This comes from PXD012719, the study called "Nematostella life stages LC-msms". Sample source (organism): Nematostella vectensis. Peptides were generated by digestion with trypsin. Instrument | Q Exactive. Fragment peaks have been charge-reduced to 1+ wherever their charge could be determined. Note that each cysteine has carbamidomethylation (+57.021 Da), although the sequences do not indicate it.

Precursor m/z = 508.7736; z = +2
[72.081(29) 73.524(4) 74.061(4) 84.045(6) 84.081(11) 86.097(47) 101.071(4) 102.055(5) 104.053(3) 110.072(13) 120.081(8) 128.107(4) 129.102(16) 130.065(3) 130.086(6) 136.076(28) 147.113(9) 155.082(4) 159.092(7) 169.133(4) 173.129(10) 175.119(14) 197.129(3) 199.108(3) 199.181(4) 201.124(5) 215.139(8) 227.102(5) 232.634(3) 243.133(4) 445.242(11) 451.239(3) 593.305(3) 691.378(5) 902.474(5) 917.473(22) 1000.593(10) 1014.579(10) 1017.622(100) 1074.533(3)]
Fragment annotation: 147.113 is y1 +K | 445.242 is y4 +PSN | 691.378 is y6 +FV | 917.473 is y8 +PE | 197.129 is b2 +VP | 129.102 is y1-18 | 130.086 is y1-17 | 169.133 is a2 | 72.081 is imm V | 84.045 is imm E-18 | 84.081 is imm K-17 | 102.055 is imm E | 120.081 is imm F
Match: VPEFVPSNK
Conf.: 98%
Formula: C47H73N11O14
Calculated mass: 1015.5338 Da
Precursor mass error: -1.2 ppm
Explained intensity: 30%
Cleavages seen: 5 of 8
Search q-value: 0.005
Organism: Nematostella vectensis
Observed mass: 1015.533 Da